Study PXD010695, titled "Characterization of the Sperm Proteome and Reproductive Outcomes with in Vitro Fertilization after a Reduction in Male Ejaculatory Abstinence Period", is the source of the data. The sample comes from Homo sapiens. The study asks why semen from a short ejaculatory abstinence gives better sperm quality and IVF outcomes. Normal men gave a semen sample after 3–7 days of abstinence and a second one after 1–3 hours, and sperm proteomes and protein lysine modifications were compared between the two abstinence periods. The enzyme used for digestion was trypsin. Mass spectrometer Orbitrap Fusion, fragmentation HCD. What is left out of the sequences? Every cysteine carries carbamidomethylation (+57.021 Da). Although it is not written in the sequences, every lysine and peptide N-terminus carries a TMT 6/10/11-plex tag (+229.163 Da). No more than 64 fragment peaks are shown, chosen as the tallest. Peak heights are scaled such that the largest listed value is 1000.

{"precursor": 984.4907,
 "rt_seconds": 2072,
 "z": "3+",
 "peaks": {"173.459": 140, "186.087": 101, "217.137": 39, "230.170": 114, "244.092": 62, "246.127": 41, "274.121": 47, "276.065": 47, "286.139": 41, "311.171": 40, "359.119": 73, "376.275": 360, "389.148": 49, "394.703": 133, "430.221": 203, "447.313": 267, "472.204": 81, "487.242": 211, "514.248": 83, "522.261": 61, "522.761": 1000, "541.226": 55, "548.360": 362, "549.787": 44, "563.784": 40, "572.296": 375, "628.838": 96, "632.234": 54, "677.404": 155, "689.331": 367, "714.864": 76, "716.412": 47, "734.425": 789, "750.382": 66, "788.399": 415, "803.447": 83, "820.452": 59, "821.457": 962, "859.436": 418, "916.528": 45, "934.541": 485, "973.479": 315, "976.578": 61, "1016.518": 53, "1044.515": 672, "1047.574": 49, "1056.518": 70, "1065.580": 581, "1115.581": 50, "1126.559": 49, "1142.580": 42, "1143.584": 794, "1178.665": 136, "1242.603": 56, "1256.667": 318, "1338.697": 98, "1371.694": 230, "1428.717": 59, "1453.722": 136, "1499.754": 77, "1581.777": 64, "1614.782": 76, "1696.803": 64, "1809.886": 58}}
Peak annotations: -
Top hit: unknown